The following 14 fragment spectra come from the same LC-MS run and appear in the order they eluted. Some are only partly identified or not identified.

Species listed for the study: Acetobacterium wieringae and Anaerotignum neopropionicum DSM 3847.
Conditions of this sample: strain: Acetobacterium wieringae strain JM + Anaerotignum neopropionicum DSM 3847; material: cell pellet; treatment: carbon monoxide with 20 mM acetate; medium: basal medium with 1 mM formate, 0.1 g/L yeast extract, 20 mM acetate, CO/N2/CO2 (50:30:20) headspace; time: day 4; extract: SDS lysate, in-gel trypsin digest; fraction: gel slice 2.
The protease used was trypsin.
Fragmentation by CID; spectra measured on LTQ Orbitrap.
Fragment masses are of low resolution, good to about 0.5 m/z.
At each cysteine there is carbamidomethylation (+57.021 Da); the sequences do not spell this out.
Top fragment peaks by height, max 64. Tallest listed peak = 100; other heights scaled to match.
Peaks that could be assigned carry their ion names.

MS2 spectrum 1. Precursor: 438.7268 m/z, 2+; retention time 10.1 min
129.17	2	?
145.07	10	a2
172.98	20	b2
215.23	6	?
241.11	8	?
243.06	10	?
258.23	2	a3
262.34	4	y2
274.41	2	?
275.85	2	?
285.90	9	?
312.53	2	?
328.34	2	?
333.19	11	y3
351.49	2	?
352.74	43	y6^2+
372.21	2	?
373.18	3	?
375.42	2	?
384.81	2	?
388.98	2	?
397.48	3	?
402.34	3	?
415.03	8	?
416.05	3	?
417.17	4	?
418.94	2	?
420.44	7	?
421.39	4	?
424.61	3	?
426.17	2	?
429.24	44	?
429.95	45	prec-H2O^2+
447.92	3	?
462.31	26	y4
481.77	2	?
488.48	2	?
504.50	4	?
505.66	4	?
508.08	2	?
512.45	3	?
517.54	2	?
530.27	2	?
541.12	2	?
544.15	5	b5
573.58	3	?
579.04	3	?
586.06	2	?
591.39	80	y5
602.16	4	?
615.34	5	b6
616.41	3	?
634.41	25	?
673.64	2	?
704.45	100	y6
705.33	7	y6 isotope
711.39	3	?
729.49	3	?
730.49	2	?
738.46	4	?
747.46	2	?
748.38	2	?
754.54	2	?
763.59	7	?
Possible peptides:
#1 TAIEEASR: 80%

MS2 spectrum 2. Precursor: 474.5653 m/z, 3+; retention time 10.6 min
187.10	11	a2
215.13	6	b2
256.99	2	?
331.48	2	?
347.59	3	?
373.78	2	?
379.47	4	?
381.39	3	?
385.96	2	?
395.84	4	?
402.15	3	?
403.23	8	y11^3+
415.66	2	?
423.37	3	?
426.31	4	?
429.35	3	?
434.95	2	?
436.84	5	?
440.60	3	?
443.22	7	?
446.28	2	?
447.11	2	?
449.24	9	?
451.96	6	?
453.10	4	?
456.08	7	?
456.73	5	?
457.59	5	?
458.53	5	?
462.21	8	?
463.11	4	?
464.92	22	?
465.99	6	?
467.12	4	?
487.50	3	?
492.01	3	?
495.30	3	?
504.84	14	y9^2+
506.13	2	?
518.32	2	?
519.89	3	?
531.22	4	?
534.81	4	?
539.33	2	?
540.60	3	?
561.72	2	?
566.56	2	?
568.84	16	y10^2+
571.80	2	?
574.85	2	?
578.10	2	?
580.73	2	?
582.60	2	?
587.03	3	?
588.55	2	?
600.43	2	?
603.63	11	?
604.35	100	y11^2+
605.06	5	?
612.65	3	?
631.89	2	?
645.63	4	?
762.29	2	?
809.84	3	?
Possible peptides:
#1 DVAQAM(ox)GVDTSRR: 70%

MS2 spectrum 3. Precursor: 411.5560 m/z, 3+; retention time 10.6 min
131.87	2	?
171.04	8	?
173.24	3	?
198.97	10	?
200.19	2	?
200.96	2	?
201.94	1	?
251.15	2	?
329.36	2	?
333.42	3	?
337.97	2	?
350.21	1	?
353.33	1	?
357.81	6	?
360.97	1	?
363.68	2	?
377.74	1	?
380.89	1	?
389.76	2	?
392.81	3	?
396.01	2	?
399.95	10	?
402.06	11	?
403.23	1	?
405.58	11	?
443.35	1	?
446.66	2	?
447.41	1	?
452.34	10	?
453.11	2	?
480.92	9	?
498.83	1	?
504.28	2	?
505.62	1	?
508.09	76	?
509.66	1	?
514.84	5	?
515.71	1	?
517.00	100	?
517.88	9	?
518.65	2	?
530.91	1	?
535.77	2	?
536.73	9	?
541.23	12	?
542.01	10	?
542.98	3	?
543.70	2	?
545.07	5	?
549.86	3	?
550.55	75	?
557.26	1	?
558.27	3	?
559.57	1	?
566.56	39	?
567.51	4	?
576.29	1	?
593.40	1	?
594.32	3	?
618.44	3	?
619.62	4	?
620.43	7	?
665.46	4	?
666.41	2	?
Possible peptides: none found

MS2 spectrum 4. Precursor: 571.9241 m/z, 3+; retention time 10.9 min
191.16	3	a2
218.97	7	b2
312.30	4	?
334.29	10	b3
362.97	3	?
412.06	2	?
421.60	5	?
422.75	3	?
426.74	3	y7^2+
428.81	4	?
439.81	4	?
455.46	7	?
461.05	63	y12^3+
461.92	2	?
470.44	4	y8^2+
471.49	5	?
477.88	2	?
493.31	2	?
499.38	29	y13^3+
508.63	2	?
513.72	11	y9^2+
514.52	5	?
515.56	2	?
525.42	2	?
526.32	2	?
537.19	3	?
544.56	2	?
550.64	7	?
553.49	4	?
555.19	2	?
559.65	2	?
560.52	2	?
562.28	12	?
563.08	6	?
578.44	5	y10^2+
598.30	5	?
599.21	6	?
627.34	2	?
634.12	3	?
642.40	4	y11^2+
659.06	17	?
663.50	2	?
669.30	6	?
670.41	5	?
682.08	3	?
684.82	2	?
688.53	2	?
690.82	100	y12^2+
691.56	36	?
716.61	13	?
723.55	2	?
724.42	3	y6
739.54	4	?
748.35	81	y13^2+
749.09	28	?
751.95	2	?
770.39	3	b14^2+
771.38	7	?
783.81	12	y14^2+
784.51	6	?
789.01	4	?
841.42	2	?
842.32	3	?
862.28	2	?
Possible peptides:
#1 FADPQESSKPM(ox)SAM(ox)R: 99%
Formula: C70H112N20O26S2; Calculated mass: 1712.7498 Da; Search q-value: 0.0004

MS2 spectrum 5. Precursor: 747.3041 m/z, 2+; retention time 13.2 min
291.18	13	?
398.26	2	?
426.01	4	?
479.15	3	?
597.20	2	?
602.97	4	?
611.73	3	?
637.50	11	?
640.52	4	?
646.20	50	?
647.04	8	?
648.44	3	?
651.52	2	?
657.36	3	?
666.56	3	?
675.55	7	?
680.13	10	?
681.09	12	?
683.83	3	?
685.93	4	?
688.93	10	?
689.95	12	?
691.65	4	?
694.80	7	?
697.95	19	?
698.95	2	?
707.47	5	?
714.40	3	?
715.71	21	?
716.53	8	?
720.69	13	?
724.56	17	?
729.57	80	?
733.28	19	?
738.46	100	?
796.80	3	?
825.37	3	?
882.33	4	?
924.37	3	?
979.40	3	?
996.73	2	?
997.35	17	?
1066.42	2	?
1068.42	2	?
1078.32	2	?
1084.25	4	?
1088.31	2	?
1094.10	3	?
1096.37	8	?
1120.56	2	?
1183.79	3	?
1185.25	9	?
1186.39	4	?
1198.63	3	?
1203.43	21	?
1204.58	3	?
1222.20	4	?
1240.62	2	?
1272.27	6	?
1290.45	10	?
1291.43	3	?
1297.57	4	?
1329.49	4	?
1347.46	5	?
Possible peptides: none found

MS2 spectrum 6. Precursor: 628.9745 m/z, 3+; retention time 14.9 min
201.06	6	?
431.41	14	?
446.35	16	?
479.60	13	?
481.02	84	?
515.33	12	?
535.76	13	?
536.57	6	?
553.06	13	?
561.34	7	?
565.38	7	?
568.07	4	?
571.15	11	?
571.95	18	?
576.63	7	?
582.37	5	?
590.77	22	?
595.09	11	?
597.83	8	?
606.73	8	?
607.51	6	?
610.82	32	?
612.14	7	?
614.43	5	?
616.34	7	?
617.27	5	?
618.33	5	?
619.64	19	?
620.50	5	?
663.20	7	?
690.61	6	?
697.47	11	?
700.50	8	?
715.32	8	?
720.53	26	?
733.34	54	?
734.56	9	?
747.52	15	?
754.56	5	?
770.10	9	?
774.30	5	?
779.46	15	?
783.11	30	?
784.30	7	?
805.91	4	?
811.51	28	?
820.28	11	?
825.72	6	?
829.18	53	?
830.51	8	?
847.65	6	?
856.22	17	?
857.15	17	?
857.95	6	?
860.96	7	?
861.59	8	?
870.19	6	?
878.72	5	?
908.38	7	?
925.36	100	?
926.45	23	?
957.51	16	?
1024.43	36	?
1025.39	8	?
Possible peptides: no confident match

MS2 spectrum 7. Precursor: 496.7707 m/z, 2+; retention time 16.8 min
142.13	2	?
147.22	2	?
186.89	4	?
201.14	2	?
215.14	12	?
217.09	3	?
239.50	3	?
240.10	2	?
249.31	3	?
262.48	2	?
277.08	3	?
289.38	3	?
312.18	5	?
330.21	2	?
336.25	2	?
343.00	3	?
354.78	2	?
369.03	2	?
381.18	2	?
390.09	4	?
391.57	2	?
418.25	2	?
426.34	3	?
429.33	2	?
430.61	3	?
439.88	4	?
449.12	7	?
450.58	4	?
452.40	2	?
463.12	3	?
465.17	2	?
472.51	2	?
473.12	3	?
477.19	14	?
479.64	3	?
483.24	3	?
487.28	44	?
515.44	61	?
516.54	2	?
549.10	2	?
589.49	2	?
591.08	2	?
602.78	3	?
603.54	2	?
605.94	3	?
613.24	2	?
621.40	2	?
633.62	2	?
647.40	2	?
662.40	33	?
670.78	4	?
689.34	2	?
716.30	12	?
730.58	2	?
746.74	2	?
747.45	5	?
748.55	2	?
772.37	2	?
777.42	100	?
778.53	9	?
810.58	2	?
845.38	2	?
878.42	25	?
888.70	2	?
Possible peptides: no reliable match

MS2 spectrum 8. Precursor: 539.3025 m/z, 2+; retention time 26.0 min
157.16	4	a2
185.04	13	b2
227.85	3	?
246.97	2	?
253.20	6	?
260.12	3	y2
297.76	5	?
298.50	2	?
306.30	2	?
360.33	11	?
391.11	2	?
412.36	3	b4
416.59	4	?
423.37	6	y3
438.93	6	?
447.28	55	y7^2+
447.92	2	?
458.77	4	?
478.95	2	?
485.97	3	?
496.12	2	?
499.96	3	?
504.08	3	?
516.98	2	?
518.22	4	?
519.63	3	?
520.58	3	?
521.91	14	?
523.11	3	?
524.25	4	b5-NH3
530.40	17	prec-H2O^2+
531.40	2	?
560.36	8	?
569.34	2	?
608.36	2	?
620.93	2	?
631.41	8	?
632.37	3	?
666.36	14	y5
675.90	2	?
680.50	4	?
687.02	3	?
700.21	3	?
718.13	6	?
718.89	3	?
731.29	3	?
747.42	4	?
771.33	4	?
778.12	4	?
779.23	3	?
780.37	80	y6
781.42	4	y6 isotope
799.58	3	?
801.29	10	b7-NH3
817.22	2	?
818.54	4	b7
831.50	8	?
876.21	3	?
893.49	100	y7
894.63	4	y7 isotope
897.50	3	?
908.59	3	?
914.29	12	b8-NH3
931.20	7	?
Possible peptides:
#1 ALINENYLK: 90%
Formula: C49H80N12O15; Calculated mass: 1076.5866 Da

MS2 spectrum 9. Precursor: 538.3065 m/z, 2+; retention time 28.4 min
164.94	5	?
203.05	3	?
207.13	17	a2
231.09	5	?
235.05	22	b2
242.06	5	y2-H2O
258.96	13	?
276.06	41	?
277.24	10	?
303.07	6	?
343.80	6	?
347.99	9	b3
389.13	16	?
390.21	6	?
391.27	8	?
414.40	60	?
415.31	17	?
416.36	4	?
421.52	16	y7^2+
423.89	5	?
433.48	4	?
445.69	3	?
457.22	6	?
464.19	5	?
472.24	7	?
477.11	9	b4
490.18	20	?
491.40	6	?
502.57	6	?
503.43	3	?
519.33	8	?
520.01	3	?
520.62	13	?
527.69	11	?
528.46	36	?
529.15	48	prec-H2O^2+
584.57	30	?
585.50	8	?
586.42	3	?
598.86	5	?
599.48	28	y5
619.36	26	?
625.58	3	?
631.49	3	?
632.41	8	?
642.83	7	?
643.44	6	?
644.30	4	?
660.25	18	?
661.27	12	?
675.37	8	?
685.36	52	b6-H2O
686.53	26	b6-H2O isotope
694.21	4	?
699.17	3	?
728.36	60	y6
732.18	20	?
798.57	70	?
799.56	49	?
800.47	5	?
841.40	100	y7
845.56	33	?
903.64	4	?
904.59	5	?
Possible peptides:
#1 AYIEPELLK: 40%

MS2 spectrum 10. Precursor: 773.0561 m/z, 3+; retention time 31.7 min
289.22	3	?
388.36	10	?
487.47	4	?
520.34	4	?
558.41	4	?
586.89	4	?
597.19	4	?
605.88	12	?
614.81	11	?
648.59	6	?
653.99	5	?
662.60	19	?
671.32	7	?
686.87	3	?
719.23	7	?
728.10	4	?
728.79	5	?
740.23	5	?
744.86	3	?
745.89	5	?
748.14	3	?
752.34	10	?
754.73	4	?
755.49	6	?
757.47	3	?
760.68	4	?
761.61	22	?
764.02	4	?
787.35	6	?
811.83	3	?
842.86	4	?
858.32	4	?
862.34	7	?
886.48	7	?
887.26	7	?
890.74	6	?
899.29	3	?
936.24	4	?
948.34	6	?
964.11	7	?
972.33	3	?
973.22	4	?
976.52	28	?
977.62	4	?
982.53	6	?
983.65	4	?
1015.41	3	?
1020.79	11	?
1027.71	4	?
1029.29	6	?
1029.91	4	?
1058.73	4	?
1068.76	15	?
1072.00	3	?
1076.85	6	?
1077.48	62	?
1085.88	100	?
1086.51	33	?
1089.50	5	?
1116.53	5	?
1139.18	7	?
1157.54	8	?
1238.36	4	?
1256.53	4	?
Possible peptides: unknown

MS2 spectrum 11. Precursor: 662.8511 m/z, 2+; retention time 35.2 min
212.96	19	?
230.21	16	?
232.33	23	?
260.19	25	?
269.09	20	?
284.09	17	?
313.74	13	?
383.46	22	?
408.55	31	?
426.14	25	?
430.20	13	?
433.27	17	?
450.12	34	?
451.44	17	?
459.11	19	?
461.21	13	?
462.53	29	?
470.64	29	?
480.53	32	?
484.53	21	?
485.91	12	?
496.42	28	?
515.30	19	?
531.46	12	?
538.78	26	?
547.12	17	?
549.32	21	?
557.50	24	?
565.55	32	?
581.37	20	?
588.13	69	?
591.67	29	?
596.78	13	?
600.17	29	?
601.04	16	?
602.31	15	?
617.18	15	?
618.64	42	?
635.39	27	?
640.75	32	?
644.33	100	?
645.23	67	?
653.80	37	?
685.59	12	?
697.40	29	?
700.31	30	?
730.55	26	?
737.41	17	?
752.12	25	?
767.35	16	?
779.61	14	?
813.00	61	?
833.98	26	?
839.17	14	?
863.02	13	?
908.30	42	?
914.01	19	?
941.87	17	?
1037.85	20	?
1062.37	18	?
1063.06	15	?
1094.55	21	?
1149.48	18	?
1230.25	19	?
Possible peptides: unknown

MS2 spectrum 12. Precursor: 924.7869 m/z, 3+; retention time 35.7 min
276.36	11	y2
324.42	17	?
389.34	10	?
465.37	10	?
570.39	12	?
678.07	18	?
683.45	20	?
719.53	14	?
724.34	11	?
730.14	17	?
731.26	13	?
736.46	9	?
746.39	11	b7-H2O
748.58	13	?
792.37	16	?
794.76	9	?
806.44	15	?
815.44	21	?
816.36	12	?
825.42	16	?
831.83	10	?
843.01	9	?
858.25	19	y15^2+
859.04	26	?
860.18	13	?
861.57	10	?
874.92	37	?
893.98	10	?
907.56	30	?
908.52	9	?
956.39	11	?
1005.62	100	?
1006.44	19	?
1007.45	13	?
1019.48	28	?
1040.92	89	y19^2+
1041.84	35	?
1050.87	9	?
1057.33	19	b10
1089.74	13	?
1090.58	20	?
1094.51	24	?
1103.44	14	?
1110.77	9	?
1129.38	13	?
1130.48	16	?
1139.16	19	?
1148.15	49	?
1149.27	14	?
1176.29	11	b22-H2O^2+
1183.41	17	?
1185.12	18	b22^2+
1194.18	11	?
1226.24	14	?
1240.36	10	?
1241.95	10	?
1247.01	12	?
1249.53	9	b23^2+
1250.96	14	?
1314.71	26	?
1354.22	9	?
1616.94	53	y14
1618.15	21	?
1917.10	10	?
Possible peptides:
#1 YMNANVAGVHVPDEMIAELQADKEK: 90%
Formula: C119H190N32O40S2; Calculated mass: 2771.3259 Da; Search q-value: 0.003

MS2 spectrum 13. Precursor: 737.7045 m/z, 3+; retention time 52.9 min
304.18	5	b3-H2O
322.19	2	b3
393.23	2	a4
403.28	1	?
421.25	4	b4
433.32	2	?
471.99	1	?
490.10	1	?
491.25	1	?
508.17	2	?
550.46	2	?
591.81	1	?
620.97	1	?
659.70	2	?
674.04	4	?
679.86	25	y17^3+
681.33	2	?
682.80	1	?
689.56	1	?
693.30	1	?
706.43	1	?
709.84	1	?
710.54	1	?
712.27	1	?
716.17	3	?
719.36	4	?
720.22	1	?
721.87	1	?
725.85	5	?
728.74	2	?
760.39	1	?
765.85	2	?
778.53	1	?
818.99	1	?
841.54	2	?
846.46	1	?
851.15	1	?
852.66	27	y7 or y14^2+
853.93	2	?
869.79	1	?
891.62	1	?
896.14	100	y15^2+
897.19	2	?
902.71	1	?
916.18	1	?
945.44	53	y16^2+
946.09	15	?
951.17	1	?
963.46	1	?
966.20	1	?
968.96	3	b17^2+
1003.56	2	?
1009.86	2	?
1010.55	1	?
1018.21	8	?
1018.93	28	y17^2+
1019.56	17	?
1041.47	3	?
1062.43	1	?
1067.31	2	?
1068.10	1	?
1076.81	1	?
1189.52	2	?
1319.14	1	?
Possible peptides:
#1 SSFVSPEMFAEFFVPAYKK: 90%
Formula: C107H151N21O28S; Calculated mass: 2210.0758 Da; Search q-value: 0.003

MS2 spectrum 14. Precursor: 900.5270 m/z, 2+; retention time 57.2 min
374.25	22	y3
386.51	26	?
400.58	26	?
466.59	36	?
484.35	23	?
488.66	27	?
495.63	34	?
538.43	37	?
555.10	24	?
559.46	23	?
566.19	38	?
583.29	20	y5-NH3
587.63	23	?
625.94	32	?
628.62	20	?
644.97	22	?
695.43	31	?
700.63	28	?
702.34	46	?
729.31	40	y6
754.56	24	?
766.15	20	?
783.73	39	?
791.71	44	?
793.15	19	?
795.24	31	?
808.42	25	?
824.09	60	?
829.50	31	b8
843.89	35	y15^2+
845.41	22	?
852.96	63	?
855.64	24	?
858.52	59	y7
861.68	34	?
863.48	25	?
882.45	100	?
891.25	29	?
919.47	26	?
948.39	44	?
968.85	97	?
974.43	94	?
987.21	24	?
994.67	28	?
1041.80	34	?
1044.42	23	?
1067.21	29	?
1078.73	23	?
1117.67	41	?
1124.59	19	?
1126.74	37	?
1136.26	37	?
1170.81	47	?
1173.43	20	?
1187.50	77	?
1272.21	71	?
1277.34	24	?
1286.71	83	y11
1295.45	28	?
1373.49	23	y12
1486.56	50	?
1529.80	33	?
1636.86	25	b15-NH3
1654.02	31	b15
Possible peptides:
#1 IITVSDSILEELINLK: 75%